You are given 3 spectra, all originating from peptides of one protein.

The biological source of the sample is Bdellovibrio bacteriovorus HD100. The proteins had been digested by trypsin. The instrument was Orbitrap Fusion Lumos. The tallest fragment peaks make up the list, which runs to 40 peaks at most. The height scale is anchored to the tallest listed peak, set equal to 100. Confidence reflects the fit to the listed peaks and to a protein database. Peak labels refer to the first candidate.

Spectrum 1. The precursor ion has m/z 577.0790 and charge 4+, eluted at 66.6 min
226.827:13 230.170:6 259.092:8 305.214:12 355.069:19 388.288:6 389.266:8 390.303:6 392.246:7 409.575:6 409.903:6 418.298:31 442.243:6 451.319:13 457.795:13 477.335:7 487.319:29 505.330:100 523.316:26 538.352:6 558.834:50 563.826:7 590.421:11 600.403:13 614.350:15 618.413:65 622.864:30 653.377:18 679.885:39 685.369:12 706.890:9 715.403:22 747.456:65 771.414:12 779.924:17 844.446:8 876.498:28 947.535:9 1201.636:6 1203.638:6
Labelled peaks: y1+ +K(tmtpro) (451.319) | y4++ +GLR (389.266) | y5++ +H (457.795) | y6++ +M (523.316) | y7++ +A (558.834) | y8++ +Q (622.864) | y9++ +N (679.885) | y10++ +A (715.403) | y11++ +E (779.924) | y12++ +E (844.446) | b1+ +(tmtpro)-L (418.298) | b2+ +S (505.330) | b3+ +L (618.413) | b4+ +E (747.456) | b5+ +E (876.498) | b6+ +A (947.535) | y8-NH3++ (614.350) | y10-NH3++ (706.890) | y11-NH3++ (771.414) | b2-H2O+ (487.319) | b3-H2O+ (600.403) | a1+ (390.303) | a2+ (477.335) | a3+ (590.421) | internal EE (259.092) | tag ion (305.214)
ID: (tmtpro)-LSLEEANQAMHGLRK(tmtpro) (0.99)

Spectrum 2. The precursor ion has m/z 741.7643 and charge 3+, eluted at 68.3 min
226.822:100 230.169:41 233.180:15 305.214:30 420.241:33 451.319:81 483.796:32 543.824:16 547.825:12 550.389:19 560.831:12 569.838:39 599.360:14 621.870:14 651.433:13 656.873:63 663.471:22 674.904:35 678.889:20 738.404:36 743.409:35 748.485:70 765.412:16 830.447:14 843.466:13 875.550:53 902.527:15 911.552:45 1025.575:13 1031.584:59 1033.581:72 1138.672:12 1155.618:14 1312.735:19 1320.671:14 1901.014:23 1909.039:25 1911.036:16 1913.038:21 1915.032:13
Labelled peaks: y1+ +K(tmtpro) (451.319) | y3+ +SL (651.433) | y4+ +P (748.485) | y5+ +Y (911.552) | y10++ (902.527) | b1+ +(tmtpro)-D (420.241) | b4+ +TLM (765.412) | b5++ +K(tmtpro) (599.360) | b6+ +D (1312.735) | b6++ (656.873) | b7++ +Y (738.404) | b9++ +PS (830.447) | tag ion (305.214)
ID: (tmtpro)-DTLMK(tmtpro)DYPSLK(tmtpro) (0.99)

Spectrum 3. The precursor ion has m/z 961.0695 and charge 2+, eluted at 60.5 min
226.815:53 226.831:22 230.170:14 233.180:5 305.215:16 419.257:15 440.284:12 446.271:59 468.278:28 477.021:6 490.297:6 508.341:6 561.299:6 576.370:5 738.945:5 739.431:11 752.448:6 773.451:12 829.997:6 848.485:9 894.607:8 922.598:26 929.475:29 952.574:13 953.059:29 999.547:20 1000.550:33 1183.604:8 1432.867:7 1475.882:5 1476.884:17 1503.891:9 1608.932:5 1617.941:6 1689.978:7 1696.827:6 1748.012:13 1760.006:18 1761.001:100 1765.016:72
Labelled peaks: y4+ (446.271) | y5+ +D (561.299) | y7+ +VL (773.451) | y9+ +PE (999.547) | b1+ +(tmtpro)-N (419.257) | b2+ +A (490.297) | b3+ +K(tmtpro) (922.598) | b8+ (1475.882) | a3+ (894.607) | tag ion (305.215)
ID: (tmtpro)-NAK(tmtpro)PEVLDSIAR (0.99)

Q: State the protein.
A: Pyruvate dehydrogenase E1 component (ace, Q6MQR6).

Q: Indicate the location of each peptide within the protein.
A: NAKPEVLDSIAR (8-19), LSLEEANQAMHGLRK (101-115), DTLMKDYPSLK (292-302).

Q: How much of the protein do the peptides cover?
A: That is 38 of 938 residues, so 4%.